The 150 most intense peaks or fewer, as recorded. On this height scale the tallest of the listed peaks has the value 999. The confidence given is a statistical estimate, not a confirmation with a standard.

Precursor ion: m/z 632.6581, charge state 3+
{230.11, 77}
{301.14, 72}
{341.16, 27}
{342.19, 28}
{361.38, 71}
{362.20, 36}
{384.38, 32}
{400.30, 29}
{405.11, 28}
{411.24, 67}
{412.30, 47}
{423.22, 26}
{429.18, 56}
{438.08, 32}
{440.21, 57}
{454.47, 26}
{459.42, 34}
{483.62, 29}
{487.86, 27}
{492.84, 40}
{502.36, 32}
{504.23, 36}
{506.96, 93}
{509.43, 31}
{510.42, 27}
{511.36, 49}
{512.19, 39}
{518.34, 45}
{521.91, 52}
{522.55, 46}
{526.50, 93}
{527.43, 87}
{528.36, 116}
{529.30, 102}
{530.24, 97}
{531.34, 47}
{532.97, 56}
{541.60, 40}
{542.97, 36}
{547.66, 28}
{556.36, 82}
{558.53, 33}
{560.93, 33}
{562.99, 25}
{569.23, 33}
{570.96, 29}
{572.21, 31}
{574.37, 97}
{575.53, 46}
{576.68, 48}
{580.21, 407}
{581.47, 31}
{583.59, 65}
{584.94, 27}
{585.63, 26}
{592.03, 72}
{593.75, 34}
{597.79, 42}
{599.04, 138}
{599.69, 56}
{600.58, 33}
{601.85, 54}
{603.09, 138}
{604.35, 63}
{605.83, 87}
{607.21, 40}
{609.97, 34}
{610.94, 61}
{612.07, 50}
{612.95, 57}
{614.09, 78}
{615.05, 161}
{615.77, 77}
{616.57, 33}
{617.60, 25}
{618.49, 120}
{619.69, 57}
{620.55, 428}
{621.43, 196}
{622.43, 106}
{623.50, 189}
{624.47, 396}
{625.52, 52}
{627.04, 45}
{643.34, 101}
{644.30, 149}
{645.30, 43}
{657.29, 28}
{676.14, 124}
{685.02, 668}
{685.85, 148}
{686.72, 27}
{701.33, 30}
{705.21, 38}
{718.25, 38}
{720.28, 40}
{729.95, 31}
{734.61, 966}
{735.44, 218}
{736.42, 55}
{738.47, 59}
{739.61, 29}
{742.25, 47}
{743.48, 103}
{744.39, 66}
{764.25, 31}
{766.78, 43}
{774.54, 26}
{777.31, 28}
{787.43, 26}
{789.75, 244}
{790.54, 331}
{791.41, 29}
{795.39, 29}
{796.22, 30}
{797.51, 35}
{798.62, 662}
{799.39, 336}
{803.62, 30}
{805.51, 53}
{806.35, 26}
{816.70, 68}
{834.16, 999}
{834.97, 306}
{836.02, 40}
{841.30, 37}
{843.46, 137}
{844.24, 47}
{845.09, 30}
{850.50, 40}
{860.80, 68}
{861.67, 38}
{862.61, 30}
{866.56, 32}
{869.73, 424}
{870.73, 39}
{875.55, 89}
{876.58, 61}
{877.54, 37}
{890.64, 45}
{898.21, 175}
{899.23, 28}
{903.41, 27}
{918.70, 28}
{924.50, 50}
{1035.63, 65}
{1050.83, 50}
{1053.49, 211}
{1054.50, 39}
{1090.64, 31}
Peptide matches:
* TGAAQVEGGIHHLVSYEK, probability 99%
PTMs: none
Elemental formula: C83H130N24O27
Precursor mass error: -0.7 ppm
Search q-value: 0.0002
Taxon: Ceratopteris richardii
Peak assignments: 230.11 is b3, 301.14 is b4, 429.18 is b5, 506.96 is y8 2+, 526.50 is y4, 528.36 is b6, 556.36 is y15 3+, 580.21 is y16 3+ or b12 2+, 599.04 is y17 3+, 620.55 is y11 2+, 657.29 is b7, 685.02 is y12 2+, 734.61 is y13 2+, 738.47 is y6, 739.61 is y6 isotope, 798.62 is y14 2+, 834.16 is y15 2+, 869.73 is y16 2+, 875.55 is y7 or b17 2+, 898.21 is y17 2+

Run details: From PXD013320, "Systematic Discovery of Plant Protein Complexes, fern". organism=Ceratopteris richardii. Frozen fronds powdered, extracted in Tris/NaCl/NP40 buffer, fractionated by SEC (BioSep SEC-s4000), SP3 bead digestion with trypsin, C18 desalting, Orbitrap Fusion data-dependent CID, 75 min gradient. Sample details: run type: fraction series; material: frond extract; extract: native extract, size exclusion chromatography. Protease used: trypsin. Mass spectrometer: Orbitrap Fusion. Fragments were measured at unit resolution, so match them within 0.5 m/z.